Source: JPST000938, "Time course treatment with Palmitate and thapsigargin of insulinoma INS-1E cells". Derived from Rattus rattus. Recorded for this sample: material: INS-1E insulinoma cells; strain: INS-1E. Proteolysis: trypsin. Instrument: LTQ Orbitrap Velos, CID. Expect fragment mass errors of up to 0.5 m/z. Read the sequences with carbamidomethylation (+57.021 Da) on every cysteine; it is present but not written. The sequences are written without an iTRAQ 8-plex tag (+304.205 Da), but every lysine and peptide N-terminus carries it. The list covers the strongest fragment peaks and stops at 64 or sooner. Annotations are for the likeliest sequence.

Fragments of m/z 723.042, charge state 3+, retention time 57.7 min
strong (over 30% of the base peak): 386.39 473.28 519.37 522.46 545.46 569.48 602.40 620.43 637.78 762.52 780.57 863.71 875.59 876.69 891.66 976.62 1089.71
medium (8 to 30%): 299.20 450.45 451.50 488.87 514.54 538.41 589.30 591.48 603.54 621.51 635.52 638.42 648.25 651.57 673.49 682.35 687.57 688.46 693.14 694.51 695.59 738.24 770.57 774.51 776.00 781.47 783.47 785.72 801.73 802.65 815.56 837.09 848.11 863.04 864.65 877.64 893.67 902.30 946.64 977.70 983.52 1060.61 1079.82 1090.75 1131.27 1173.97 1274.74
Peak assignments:
- 386.39: y3 +PNR
- 473.28: y4 +S
- 620.43: y5 +F
- 780.57: y6 +C
- 893.67: y7 +L
- 519.37: b2 +TL
- 863.71: b6
- 976.62: b7 +I
- 1089.71: b8 +I
- 545.46: b8^2
- 602.40: b9^2 +N
- 1274.74: b10 +A
- 637.78: b10^2
- 694.51: b11^2 +L
- 774.51: b12^2 +C
- 848.11: b13^2 +F
- 891.66: b14^2 +S
- 673.49: b4-H2O
- 781.47: y6 isotope
- 864.65: b6 isotope
- 977.70: b7 isotope
- 1090.75: b8 isotope
Likeliest peptide: TLDGGDIINALCFSPNR (99%)
Calculated monoisotopic mass: 2166.1046 Da
Matched intensity: 49%
Bonds covered: 10 of 16
Peptide ends: one end was not made by the enzyme
Order not shown by the fragments: T1-L2, D3-D6, P15-R17